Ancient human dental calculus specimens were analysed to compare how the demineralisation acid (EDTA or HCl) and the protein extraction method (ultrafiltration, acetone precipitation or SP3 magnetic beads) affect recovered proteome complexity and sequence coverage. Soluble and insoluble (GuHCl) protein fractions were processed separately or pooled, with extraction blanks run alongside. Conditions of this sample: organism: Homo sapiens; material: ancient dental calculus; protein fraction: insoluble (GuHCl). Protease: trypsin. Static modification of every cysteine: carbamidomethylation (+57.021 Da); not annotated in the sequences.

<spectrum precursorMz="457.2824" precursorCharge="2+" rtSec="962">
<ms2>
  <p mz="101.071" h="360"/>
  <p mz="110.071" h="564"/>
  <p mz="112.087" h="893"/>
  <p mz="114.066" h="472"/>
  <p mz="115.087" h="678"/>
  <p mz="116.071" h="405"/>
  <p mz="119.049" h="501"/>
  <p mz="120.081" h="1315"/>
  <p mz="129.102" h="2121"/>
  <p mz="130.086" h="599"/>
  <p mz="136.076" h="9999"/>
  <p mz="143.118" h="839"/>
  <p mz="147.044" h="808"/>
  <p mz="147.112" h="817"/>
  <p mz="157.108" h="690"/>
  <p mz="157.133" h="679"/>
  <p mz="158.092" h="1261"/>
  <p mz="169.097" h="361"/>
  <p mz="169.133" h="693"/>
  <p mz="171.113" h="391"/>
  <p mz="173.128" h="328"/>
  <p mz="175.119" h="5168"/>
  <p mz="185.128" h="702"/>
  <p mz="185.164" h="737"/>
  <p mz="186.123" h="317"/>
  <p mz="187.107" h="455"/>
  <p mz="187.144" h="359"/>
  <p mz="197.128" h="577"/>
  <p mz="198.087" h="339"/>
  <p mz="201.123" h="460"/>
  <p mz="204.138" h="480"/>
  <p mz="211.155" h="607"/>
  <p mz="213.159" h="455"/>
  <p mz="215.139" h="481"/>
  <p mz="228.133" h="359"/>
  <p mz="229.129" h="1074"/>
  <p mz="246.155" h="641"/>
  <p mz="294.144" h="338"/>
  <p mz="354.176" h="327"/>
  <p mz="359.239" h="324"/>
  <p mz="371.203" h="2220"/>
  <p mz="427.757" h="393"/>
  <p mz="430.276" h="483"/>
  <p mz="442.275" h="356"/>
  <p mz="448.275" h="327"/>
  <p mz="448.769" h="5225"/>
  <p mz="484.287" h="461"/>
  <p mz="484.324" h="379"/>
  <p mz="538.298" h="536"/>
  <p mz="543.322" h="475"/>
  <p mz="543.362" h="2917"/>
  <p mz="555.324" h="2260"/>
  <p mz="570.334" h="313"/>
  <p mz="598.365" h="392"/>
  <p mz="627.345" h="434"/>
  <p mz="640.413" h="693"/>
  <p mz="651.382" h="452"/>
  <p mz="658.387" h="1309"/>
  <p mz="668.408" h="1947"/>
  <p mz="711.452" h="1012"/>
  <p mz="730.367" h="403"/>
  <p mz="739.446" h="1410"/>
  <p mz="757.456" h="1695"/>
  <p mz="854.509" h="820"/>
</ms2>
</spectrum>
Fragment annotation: 448.769 = parent-NH3++ | 175.119 = y1 | 543.362 = y5 | 555.324 = b5 | 371.203 = b3 | 668.408 = b6 | 757.456 = y7 | 739.446 = b7 | 658.387 = y6 | 158.092 = y1-NH3 | 229.129 = y2-NH3 | 711.452 = a7 | 112.087 = imm(R-NH3) | 185.128 = LA internal | 640.413 = a6 | 157.108 = y1-H2O | 157.133 = LA-CO internal | 246.155 = y2 | 538.298 = b5-NH3 | 430.276 = y4 | 484.287 = b4 | 651.382 = b6-NH3 | 448.275 = parent-H2O++ | 354.176 = b3-NH3 | 359.239 = y3
What it could be:
1) RVDLAIAR (99%)
Mods: none | Formula: C39H72N14O11 | Backbone bonds with an ion: 7 of 7 | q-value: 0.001 | Order taken from the database: none